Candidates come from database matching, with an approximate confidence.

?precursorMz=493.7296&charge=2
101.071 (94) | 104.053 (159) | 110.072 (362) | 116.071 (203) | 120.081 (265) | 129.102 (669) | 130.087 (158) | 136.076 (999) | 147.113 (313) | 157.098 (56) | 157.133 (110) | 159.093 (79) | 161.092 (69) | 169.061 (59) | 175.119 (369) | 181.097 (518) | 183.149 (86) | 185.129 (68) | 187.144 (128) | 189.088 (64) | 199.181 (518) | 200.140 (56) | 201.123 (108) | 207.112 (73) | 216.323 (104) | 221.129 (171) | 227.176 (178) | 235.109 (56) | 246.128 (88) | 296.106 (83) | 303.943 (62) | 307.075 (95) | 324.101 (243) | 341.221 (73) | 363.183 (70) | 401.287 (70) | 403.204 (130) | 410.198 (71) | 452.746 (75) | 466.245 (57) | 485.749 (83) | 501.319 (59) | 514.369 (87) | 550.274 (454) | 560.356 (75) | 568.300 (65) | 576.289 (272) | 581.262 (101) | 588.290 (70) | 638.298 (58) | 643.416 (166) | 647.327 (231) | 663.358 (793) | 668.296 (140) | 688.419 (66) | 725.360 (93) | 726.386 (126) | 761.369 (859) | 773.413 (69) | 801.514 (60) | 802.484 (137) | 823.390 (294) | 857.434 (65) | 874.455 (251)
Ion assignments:
* 175.119 = y1 +R
* 403.204 = y3 +NN
* 550.274 = y4 +F
* 663.358 = y5 +L
* 823.390 = y6 +C(cam)
* 324.101 = b2 +YC(cam)
* 296.106 = a2
* 120.081 = F immonium
* 136.076 = Y immonium
Shortlist: {"YC(cam)LFNNR": "99%"}
Modified residues: carbamidomethylation on C2 | Formula: C43H63N13O12S | Calculated mass: 985.4440 Da | Mass error: +0.7 ppm | Share of listed intensity explained: 31% | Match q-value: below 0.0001 | Taxon: Mus musculus | Observed mass: 985.445 Da | Order not shown by the fragments: none
Probable co-eluting peptide: ILNAGAWSR, charge 2, m/z 494.27; its peaks: b2 227.176, b3 341.221, y5 576.289, y6 647.327, y7 761.369, y8 874.455

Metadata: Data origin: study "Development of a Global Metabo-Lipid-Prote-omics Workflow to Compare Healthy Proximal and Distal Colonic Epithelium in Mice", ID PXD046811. Source organism: Mus musculus. Recorded for this sample: genotype: wild type; health: healthy. The proteins underwent trypsin digestion. Acquisition: HCD on Q Exactive HF-X.